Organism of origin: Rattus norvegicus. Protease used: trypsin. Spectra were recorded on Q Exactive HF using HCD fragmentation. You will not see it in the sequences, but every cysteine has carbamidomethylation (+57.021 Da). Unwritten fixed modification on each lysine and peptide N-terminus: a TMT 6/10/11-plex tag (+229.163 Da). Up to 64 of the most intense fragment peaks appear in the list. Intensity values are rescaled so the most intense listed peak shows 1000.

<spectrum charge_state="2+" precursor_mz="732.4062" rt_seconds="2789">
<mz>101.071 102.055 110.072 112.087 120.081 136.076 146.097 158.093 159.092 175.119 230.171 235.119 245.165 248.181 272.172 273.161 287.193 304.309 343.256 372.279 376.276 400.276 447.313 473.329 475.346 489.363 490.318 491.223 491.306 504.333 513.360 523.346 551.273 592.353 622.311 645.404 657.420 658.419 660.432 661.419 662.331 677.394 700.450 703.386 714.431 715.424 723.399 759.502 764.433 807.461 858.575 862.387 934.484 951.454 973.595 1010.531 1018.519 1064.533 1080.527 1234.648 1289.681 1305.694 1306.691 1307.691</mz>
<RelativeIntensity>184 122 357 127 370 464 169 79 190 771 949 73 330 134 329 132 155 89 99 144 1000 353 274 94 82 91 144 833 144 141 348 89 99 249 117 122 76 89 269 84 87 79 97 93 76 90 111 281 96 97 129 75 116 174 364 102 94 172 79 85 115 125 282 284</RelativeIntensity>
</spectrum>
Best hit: GLIFVVDSNDR
Conf.: confident
Mods: only the fixed ones
Monoisotopic mass: 1462.7983 Da
Precursor error: -0.3 ppm
Explained intensity: 43%
Backbone bonds with an ion: 8 of 10
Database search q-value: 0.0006
Observed mass: 1462.798 Da
Cleavage: one end was not made by the enzyme
Order taken from the database: S8-D10
Ion assignments: 112.087 (immonium R-NH3); 120.081 (immonium F); 158.093 (y1-NH3); 175.119 (y1); 230.171 (whole tag); 287.193 (b1); 372.279 (a2); 400.276 (b2); 491.223 (y4); 513.360 (b3); 660.432 (b4); 723.399 (precursor-H2O(2+)); 759.502 (b5); 858.575 (b6); 951.454 (y8); 973.595 (b7); 1064.533 (y9); 1289.681 (b10)